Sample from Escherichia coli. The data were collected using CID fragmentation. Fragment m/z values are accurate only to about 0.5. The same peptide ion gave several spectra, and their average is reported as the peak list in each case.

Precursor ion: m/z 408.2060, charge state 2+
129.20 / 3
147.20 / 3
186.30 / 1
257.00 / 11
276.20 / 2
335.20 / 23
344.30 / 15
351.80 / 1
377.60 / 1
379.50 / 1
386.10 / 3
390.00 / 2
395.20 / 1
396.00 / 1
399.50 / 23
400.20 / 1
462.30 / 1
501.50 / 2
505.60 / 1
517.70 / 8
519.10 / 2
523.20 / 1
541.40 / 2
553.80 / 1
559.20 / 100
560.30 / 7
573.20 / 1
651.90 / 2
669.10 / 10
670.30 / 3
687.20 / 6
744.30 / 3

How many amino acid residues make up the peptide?
7 residues.

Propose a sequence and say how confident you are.
1. AGQPWEK 99%

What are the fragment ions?
147.20 (y(1)) | 257.00 (b(3)) | 276.20 (y(2)) | 335.20 (y(5)-H2O^2+) | 344.30 (y(5)^2+) | 559.20 (y(4)) | 560.30 (y(4) iso1) | 669.10 (b(6)) | 687.20 (y(5)) | 744.30 (y(6))

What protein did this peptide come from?
Oxaloacetate tautomerase YcgM (ycgM, P76004), residues 114 to 120.

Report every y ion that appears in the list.
y1, y2, y4, y5 and y6.

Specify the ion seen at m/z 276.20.
Ion y(2) is the peak at m/z 276.20: the last 2 residues (EK), charge 1+.

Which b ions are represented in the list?
b3 and b6.